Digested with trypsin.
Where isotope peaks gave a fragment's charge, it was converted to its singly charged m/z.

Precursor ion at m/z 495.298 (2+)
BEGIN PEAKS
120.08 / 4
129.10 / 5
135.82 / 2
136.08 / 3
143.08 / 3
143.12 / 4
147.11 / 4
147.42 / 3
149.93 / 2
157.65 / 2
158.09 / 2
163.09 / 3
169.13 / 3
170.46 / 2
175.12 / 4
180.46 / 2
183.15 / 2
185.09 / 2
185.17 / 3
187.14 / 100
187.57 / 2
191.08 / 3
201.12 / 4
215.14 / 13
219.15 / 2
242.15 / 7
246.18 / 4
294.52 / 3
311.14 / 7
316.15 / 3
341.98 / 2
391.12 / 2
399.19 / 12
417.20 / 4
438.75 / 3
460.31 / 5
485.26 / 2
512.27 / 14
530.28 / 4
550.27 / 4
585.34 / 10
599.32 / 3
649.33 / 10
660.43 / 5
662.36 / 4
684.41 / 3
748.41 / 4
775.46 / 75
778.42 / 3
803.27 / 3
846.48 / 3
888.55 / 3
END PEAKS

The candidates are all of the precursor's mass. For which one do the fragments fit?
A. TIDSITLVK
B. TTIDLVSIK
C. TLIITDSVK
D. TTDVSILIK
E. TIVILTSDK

The answer is A.

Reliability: confident, 99%
Fragment annotation:
a2 187.14
y7 775.46
b5-18 512.27
b2 215.14
b4-18 399.19
y4 460.31
y6 660.43
y1-18 129.10
y1 147.11
b4 417.20
internal-SI 201.12
b5 530.28
y2 246.18
y8 888.55
internal-IDS 316.15